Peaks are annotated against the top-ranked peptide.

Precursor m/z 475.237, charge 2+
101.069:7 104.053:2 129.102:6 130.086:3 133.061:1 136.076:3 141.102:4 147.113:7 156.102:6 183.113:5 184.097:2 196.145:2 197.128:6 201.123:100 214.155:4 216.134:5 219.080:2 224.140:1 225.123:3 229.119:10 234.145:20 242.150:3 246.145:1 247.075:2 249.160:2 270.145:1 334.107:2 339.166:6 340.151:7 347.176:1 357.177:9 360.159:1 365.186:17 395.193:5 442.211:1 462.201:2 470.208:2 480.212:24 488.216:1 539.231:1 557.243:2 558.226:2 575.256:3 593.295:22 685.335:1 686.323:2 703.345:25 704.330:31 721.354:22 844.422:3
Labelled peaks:
y1	147.113
y2	234.145
y3	365.186
y4	480.212
y5	593.295
y6	721.354
b2	229.119
b3	357.177
y1-18	129.102
y1-17	130.086
y2-18	216.134
y3-18	347.176
y4-18	462.201
y6-18	703.345
y6-17	704.330
b3-18	339.166
b3-17	340.151
a2	201.123
int(IQ-28)	214.155
int(MS)	219.080
int(IQ)	242.150
int(DM)	247.075
int(DMS)	334.107
int(IDM)	360.159
int(QIDM)	488.216
M immonium	104.053
Possible sequences:
1. DIQIDMSK (99%)
Modified residues: none
Monoisotopic mass: 948.4586 Da
Backbone bonds with an ion: 6 of 7
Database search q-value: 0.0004
Precursor neutral mass: 948.459 Da

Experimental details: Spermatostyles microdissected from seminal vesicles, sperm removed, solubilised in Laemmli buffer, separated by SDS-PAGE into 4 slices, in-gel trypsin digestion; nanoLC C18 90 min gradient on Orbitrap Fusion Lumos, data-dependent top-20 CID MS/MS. The sample: organism: Cuerna striata; material: spermatostyles (pooled from several males); extract: SDS-PAGE gel slice, in-gel tryptic digest; fraction: gel slice 4. Digestion was done with trypsin. Instrument for these spectra: Orbitrap Fusion Lumos.